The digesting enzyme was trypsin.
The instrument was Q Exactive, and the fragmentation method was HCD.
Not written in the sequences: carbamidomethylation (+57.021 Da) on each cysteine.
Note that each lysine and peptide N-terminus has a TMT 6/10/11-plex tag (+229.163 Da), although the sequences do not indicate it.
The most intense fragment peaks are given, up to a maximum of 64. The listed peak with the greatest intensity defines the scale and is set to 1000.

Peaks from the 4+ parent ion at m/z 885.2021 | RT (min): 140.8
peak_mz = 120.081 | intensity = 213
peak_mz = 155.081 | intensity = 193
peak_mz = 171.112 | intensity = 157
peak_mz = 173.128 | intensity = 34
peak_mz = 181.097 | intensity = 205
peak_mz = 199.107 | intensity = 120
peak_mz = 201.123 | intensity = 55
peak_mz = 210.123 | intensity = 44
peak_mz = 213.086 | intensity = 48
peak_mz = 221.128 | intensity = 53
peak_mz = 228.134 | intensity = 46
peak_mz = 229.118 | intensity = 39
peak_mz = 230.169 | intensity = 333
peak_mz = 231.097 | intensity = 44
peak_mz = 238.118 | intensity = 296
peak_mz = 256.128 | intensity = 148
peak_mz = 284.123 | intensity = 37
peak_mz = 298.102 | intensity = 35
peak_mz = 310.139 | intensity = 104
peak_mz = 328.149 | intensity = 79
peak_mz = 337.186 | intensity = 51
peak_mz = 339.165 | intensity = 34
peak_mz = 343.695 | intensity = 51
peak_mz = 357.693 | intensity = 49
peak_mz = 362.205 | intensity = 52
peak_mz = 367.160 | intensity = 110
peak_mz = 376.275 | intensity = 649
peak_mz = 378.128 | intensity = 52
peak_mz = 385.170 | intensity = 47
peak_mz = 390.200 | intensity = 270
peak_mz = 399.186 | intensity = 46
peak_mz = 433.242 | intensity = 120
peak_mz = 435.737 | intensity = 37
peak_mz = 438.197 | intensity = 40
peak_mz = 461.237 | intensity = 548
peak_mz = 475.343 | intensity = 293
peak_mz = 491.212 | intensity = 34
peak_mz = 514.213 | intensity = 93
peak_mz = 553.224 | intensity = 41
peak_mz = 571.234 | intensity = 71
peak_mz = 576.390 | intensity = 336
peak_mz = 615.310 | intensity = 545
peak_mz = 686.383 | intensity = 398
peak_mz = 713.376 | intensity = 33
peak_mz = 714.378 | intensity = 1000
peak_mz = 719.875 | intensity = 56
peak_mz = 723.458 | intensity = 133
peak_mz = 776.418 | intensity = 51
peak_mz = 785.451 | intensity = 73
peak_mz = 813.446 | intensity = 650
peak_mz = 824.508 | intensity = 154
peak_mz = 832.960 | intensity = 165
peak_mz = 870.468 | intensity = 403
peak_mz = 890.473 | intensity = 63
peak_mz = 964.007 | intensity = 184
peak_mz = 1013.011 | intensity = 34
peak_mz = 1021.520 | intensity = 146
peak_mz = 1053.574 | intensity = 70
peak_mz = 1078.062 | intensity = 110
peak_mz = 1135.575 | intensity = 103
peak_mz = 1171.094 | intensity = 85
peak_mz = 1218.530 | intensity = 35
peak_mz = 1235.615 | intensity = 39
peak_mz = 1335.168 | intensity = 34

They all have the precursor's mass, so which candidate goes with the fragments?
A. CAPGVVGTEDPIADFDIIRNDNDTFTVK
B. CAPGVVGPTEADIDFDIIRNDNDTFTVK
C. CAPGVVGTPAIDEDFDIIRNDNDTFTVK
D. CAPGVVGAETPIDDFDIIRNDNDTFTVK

Answer: B (CAPGVVGPTEADIDFDIIRNDNDTFTVK).

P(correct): 0.99
Annotated peaks: immonium F 120.081, internal PG 155.081, internal PT-CO 171.112, internal TV-CO 173.128, internal PT-H2O 181.097, internal PT 199.107, internal TV 201.123, internal TE-H2O 213.086, internal DI 229.118, whole tag 230.169, internal TE 231.097, internal GPT-H2O 238.118, internal GPT 256.128, internal PTE-H2O 310.139, internal PTE 328.149, a1 362.205, y1 376.275, internal DFD 378.128, internal GPTE 385.170, b1 390.200, internal PTEA 399.186, a2 433.242, b2 461.237, y2 475.343, internal DIDF 491.212, internal PTEAD 514.213, y3 576.390, b4 615.310, a5 686.383, b5 714.378, y10++ 719.875, y4 723.458, y11++ 776.418, a6 785.451, b6 813.446, y5 824.508, y12++ 832.960, b7 870.468, y13++ 890.473, y14++ 964.007, y15-NH3++ 1013.011, y15++ 1021.520, y7 1053.574, y16++ 1078.062, y17++ 1135.575, y18++ 1171.094, y19++ 1235.615